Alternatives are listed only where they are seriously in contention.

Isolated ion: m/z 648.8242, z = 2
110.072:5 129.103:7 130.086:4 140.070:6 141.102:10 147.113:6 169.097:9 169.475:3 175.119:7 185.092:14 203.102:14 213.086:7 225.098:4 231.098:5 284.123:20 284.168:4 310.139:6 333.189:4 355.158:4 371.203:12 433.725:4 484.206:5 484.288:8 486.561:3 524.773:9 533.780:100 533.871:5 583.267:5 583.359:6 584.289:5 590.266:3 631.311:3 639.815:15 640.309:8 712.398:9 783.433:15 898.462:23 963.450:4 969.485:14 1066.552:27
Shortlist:
  ETPADAEVISHK, very high, 99%
Molecular formula: C55H89N15O21
Precursor mass error: -1.5 ppm
Explained intensity: 81%
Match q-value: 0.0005
Observed mass: 1295.634 Da
Order taken from the database: E1-T2, P3-A4
Peak assignments: 147.113 is y1 +K | 284.168 is y2 +H | 371.203 is y3 +S | 484.288 is y4 +I | 583.359 is y5 +V | 712.398 is y6 +E | 783.433 is y7 +A | 898.462 is y8 +D | 1066.552 is y10 +PA | 533.780 is y10 2+ | 231.098 is b2 +ET | 129.103 is y1-H2O | 130.086 is y1-NH3 | 524.773 is y10-H2O 2+ | 213.086 is b2-H2O | 310.139 is b3-H2O | 203.102 is a2 | 639.815 is prec-H2O 2+ | 640.309 is prec-NH3 2+ | 141.102 is PA-CO internal | 169.097 is PA internal | 225.098 is SH internal | 284.123 is PAD internal | 355.158 is PADA internal | 484.206 is PADAE internal | 110.072 is immonium H

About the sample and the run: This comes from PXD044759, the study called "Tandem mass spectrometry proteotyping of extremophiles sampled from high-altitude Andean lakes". The sample: organism: unclassified Chromatiaceae bacterium; strain: isolate SS13; material: cells. Protease: trypsin. What were the spectra measured on? Q Exactive HF.